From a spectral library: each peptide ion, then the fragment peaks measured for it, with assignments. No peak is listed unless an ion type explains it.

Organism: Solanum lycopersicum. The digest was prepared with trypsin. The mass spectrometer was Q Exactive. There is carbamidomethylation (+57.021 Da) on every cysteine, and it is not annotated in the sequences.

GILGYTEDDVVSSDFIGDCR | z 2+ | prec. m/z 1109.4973
136.076 [169] Y immonium
143.118 [177] a(2)
171.113 [204] b(2)
175.119 [84] y(1)
261.160 [45] internal-FI
265.119 [40] internal-YT
284.197 [66] b(3)
335.150 [954] y(2)
341.219 [126] b(4)
461.152 [71] internal-TEDD
507.199 [446] y(4)
620.281 [154] y(5)
767.351 [365] y(6)
882.371 [145] y(7)
969.409 [285] y(8)
1039.423 [42] y(9)-NH3
1056.441 [999] y(9)
1155.511 [832] y(10)
1254.582 [261] y(11)
1369.602 [281] y(12)
1484.634 [347] y(13)
1613.675 [250] y(14)
1714.719 [501] y(15)
1877.776 [74] y(16)
Conf.: secure

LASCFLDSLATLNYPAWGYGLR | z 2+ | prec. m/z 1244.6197
175.118 [92] y(1)
345.222 [93] y(3)
565.311 [320] y(5)
751.393 [94] y(6)
876.395 [86] b(8)-H2O
902.457 [96] y(8)-NH3
919.478 [999] y(8)
1082.539 [399] y(9)
1196.582 [699] y(10)
1309.670 [313] y(11)
1410.722 [672] y(12)
1481.752 [875] y(13)
1594.834 [293] y(14)
1681.866 [294] y(15)
1796.895 [293] y(16)
Conf.: secure

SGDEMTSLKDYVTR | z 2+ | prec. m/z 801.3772
136.076 [240] Y immonium
145.060 [121] b(2)
175.119 [283] y(1)
245.077 [189] internal-DE
260.088 [449] b(3)
361.134 [99] a(4)
371.118 [125] b(4)-H2O
389.130 [354] b(4)
520.168 [121] b(5)
538.298 [516] y(4)
541.795 [238] y(9)++
607.316 [194] y(10)++
653.324 [421] y(5)
662.827 [121] y(11)-H2O++
671.837 [195] y(11)++
690.236 [90] b(7)-H2O
757.856 [87] y(13)++
781.419 [564] y(6)
792.374 [206] parent-H2O++
894.501 [386] y(7)
981.536 [775] y(8)
1064.446 [90] b(10)
1082.584 [999] y(9)
1213.622 [386] y(10)
Conf.: secure

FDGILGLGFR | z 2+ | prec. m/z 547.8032
120.081 [999] F immonium
143.118 [160] internal-GI-CO
171.113 [47] internal-GI
175.119 [85] y(1)
235.108 [216] a(2)
263.103 [280] b(2)
286.141 [48] internal-DGI
320.124 [517] b(3)
532.284 [45] y(5)-NH3
662.399 [919] y(6)
832.501 [528] y(8)
947.536 [215] y(9)
Conf.: secure